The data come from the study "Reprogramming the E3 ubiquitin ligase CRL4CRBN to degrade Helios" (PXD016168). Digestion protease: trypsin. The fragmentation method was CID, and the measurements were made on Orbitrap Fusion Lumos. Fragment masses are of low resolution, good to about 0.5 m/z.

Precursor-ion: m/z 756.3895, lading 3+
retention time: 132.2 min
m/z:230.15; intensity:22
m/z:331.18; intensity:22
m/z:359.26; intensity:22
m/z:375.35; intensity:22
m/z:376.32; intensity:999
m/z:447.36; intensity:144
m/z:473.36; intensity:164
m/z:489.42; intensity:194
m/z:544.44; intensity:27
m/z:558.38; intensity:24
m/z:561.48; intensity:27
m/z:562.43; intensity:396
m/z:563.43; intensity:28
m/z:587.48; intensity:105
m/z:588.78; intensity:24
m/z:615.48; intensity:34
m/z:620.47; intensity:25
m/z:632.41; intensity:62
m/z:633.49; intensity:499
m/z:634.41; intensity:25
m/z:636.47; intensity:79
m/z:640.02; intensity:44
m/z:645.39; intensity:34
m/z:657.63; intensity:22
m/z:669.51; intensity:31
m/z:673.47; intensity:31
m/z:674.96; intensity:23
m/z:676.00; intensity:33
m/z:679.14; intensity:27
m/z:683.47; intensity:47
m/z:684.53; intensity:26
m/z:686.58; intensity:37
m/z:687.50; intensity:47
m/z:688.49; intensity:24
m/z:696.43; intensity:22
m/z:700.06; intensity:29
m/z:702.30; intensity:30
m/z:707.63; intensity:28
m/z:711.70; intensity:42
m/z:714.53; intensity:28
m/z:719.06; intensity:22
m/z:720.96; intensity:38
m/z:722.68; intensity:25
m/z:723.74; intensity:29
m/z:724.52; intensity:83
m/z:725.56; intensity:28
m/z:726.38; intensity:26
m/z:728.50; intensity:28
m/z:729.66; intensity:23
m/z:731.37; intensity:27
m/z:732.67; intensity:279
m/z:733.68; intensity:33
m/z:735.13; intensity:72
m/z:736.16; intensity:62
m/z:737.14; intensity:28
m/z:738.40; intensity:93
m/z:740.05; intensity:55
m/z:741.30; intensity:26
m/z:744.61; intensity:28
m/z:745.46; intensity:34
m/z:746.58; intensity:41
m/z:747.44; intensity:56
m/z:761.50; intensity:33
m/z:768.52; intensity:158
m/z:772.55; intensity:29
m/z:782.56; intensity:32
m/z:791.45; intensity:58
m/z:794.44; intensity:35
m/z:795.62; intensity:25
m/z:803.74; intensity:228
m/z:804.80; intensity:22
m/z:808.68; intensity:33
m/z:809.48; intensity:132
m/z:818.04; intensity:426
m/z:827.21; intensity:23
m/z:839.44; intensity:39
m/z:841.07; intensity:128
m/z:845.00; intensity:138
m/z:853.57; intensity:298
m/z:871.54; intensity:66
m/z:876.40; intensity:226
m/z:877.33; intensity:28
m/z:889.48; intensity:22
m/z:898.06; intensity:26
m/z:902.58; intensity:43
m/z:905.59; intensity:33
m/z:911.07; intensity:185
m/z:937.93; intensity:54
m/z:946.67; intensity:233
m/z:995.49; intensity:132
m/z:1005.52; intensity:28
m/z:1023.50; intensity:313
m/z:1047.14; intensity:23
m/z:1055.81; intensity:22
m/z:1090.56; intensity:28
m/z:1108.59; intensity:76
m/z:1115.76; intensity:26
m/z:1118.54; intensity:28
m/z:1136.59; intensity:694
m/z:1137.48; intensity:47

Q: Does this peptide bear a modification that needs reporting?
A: Yes, the peptide carries carbamidomethylation on C3, carbamidomethylation on C11 and a TMT 6/10/11-plex tag on K18.

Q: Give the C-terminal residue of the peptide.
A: Lysine [K].

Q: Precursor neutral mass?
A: First m/z − 1.00728, then × 3: 2266.147 Da.

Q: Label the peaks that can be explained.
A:
376.32,y1
447.36,y2
544.44,y3-H2O
562.43,y3
563.43,y3 isotope
615.48,y4-H2O
633.49,y4
634.41,y4 isotope
645.39,b5
714.53,y5-H2O
768.52,b13 2+
803.74,y6 or y13-NH3 2+
818.04,b14 2+
853.57,b7-H2O or b15 2+
871.54,b7
911.07,b16 2+
946.67,b17 2+

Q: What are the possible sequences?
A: AYC[+57.0215]HILLGNYC[+57.0215]VAVADAK[+229.1629] (99%)

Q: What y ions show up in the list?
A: y1, y2, y3 and y4.